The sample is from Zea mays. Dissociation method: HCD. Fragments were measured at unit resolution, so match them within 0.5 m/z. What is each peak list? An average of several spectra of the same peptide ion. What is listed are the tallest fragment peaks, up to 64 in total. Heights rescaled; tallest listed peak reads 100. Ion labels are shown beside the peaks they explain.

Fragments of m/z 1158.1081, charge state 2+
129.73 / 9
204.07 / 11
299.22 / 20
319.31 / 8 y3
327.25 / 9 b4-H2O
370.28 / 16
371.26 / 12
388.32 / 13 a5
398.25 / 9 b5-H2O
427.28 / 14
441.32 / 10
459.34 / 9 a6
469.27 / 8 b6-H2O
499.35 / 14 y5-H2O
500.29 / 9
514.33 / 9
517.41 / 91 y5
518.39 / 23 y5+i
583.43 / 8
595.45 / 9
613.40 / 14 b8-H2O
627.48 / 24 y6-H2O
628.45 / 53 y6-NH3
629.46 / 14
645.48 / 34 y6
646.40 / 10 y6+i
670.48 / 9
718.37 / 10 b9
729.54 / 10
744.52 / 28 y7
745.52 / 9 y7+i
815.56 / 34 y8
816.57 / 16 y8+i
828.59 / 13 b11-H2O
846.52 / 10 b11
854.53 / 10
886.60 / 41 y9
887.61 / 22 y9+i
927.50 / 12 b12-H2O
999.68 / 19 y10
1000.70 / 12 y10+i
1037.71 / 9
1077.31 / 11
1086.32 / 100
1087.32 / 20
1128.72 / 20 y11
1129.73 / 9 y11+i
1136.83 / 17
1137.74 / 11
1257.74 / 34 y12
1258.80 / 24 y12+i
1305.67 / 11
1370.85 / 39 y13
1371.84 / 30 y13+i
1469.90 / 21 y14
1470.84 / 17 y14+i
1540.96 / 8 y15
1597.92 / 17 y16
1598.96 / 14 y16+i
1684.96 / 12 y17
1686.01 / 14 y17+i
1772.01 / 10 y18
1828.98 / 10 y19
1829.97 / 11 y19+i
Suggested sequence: VSASAAGSSGAVIEEIAAVQPTTAK, high, 99%
Modified residues: none
Monoisotopic mass: 2314.2016 Da
Bond coverage: 16 of 24
Stretches of unproven order: V1-A6, P21-T22, T23-K25